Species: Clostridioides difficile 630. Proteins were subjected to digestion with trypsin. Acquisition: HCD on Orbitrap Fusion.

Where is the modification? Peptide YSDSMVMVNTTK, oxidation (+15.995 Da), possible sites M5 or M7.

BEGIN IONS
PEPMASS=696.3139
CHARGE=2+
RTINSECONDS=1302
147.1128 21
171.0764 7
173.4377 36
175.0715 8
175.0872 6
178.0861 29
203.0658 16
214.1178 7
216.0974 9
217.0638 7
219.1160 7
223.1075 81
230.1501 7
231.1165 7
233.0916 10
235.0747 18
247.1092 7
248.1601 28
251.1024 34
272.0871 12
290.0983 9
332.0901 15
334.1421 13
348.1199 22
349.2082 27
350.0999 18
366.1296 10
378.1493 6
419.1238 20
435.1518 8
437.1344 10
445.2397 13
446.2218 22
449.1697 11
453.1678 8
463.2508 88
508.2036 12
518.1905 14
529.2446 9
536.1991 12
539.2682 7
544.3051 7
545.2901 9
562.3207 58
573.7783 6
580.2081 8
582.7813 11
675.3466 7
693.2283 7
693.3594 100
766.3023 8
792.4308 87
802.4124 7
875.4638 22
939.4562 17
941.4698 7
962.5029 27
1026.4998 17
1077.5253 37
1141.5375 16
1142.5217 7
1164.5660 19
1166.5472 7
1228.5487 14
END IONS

A fit to y(6) at 693.3594 and y(7) at 792.4308 is obtained with M5 and not with M7. The site is M5: YSDSM(+15.99)VMVNTTK.

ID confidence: confident, 99%
Fragment annotation: 147.1128 (y(1)) | 175.0715 (int(SD-28)) | 203.0658 (int(SD)) | 214.1178 (int(VN)) | 216.0974 (int(NT)) | 217.0638 (int(SM(+15.99)-18)) | 219.1160 (int(M(+15.99)V-28)) | 223.1075 (a(2)) | 230.1501 (y(2)-18) | 231.1165 (int(VM)) | 233.0916 (b(2)-18) | 235.0747 (int(SM(+15.99))) | 247.1092 (int(M(+15.99)V)) | 248.1601 (y(2)) | 251.1024 (b(2)) | 272.0871 (int(SDS-18)) | 290.0983 (int(SDS)) | 332.0901 (int(DSM(+15.99)-18)) | 334.1421 (int(SM(+15.99)V)) | 348.1199 (b(3)-18) | 349.2082 (y(3)) | 350.0999 (int(DSM(+15.99))) | 366.1296 (b(3)) | 378.1493 (int(M(+15.99)VM)) | 435.1518 (b(4)-18) | 437.1344 (int(SDSM(+15.99))) | 445.2397 (y(4)-18) | 446.2218 (y(4)-17) | 449.1697 (int(DSM(+15.99)V)) | 453.1678 (b(4)) | 463.2508 (y(4)) | 536.1991 (b(5)-64) | 544.3051 (y(5)-18) | 545.2901 (y(5)-17) | 562.3207 (y(5)) | 675.3466 (y(6)-18) | 693.3594 (y(6)) | 766.3023 (b(7)-64) | 792.4308 (y(7)) | 875.4638 (y(8)-64) | 939.4562 (y(8)) | 962.5029 (y(9)-64) | 1026.4998 (y(9)) | 1077.5253 (y(10)-64) | 1228.5487 (y(11))